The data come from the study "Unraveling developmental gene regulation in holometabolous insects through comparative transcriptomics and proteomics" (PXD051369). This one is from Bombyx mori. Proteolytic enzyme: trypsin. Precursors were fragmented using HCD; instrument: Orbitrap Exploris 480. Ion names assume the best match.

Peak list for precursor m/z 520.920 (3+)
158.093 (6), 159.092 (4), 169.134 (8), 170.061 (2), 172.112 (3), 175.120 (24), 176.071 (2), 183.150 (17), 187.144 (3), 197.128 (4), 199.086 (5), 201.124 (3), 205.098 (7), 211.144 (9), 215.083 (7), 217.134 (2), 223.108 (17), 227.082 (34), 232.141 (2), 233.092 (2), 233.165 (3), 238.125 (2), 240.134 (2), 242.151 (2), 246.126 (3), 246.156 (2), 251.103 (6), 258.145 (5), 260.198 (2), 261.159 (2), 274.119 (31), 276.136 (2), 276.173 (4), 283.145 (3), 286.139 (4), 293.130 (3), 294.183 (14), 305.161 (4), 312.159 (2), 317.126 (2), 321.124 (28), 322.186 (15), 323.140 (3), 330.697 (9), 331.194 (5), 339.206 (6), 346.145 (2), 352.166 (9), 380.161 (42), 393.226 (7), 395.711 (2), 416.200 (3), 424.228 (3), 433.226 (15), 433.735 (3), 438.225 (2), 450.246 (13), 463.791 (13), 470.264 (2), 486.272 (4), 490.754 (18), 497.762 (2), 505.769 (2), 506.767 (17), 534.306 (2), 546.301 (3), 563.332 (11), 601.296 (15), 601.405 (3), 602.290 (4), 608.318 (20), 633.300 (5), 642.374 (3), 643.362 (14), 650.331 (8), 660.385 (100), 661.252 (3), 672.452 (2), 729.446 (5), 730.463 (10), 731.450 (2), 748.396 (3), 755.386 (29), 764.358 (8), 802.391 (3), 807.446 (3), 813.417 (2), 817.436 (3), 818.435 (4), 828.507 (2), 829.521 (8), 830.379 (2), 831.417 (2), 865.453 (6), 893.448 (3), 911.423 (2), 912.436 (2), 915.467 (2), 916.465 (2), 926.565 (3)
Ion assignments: y1+ +R = 175.120; y2+ +A = 246.156; y3+ +F = 393.226; y5+ +QE = 650.331; b4+ = 486.272; b5+ +D = 601.296; b6+ +Y = 764.358; b7+ +F = 911.423; y1-NH3+ = 158.093; y5-NH3+ = 633.300
Proposed sequence: SRLEDYFQEFAR
Reliability: strong, 90%
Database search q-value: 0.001; Residues the ladder does not order: S1-E4, Q8-E9